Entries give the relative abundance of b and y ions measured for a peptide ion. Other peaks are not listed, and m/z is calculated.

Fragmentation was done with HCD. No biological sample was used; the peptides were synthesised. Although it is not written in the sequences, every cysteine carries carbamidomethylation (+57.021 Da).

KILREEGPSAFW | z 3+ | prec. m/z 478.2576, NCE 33
205.097 100 y1;
242.186 2 b2;
352.166 17 y2;
355.270 1 b3;
385.232 1 b6^2;
413.743 4 b7^2;
462.269 6 b8^2;
505.785 22 b9^2;
511.371 2 b4;
541.304 43 b10^2;
614.838 8 b11^2;
640.414 2 b5;
769.457 3 b6;
826.478 5 b7;
1010.563 2 b9;
1081.600 14 b10

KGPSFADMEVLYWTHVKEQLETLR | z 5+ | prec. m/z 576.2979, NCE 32
175.119 24 y1;
259.142 7 b5^2;
283.176 9 b3;
288.203 16 y2;
370.208 14 b4;
389.251 9 y3;
418.238 8 y10^3;
451.921 7 y11^3;
508.790 14 y8^2;
513.947 25 y12^3;
517.277 40 b5;
518.293 26 y4;
558.325 11 y9^2;
568.302 89 y13^3;
588.314 22 b6;
605.997 58 y14^3;
626.854 44 y10^2;
631.377 17 y5;
639.019 24 y15^3;
677.378 74 y11^2;
703.341 100 b7;
759.436 8 y6;
770.418 90 y12^2;
834.381 30 b8;
851.949 90 y13^2;
888.479 14 y7;
908.491 43 y14^2;
958.025 11 y15^2;
963.424 18 b9;
1016.573 14 y8;
1022.547 11 y16^2

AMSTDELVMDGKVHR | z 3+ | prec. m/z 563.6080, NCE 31
175.119 14 y1;
203.085 22 b2;
290.117 5 b3;
298.685 4 y5^2;
312.178 9 y2;
356.198 2 y6^2;
411.246 9 y3;
421.719 6 y7^2;
471.253 9 y8^2;
527.795 12 y9^2;
539.341 2 y4;
592.316 15 y10^2;
596.363 17 y5;
649.830 24 y11^2;
700.354 23 y12^2;
711.390 17 y6;
743.870 100 y13^2;
809.390 7 y14^2;
842.430 35 y7;
941.499 20 y8;
1054.583 6 y9;
1183.625 2 y10

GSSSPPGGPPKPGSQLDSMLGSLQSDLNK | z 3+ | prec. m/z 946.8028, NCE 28
145.061 5 b2;
147.113 10 y1;
261.156 18 y2;
319.125 11 b4;
416.178 15 b5;
489.267 8 y4;
576.299 23 y5;
627.273 20 b8;
704.343 21 y13^2;
704.357 21 y6;
904.473 32 y8;
939.457 15 b20^2;
945.467 19 y18^2;
961.495 100 y9;
1009.515 11 y19^2;
1074.579 51 y10;
1106.568 41 y21^2;
1135.078 17 y22^2;
1205.620 13 y11;
1212.115 59 y24^2;
1260.642 50 y25^2;
1292.651 23 y12;
1407.678 10 y13